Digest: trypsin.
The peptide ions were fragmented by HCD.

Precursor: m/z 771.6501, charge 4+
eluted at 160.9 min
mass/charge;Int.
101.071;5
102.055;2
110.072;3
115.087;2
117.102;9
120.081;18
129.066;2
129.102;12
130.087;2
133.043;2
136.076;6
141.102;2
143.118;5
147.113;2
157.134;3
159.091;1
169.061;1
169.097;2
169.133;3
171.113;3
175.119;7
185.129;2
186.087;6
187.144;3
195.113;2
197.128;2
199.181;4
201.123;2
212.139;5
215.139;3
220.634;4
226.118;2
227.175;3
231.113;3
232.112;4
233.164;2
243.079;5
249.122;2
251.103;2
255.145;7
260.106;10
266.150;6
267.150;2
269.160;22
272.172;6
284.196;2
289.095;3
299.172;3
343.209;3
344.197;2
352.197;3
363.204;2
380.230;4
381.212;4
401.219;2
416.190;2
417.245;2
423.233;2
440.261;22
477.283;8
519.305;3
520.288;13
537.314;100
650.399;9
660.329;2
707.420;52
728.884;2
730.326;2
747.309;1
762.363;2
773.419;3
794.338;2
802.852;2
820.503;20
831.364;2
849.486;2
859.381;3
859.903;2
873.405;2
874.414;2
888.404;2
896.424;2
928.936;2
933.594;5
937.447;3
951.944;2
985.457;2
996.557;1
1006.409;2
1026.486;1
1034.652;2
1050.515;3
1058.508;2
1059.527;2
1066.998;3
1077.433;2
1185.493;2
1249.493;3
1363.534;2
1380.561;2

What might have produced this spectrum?
VC[Carbamidomethyl]QGEREM[Oxidation]AGDNKLLGQFTLIGIPPAPR (high, 99%)

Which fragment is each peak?
- 537.31: y5
- 707.42: y7
- 269.16: y5²⁺
- 440.26: y4
- 820.50: y8
- 120.08: imm(F)
- 520.29: y5-NH3
- 260.11: b2
- 650.40: y6
- 175.12: y1
- 255.15: y2-NH3
- 266.15: internal PPA
- 272.17: y2
- 186.09: internal QG
- 933.59: y9
- 101.07: imm(Q)
- 143.12: internal LG-CO
- 199.18: internal LL-CO
- 232.11: a2
- 220.63: y4²⁺
- 1249.49: b11
- 299.17: internal LGQ
- 1067.00: b19-H2O²⁺
- 231.11: internal FT-H2O
- 171.11: internal LG
- 215.14: internal TL
- 187.14: internal TL-CO
- 289.10: internal C[Carbamidomethyl]Q
- 227.18: internal LL
- 343.21: y3
- 1006.41: b8
- 197.13: internal TL-H2O
- 195.11: internal PP
- 169.10: internal PA
- 730.33: b6
- 1185.49: b11-CH4SO
- 951.94: b17²⁺
- 141.10: internal PA-CO
- 102.06: imm(E)
- 284.20: internal LLG
- 249.12: internal FT
- 363.20: internal PPAP
- 133.04: imm(C(cam))
- 1363.53: b12
- 129.07: internal AG
- 423.23: y4-NH3

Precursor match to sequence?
+0.7 ppm, based on a calculated m/z of 771.6496.

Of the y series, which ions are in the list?
y1, y2, y3, y4, y5, y6, y7, y8 and y9.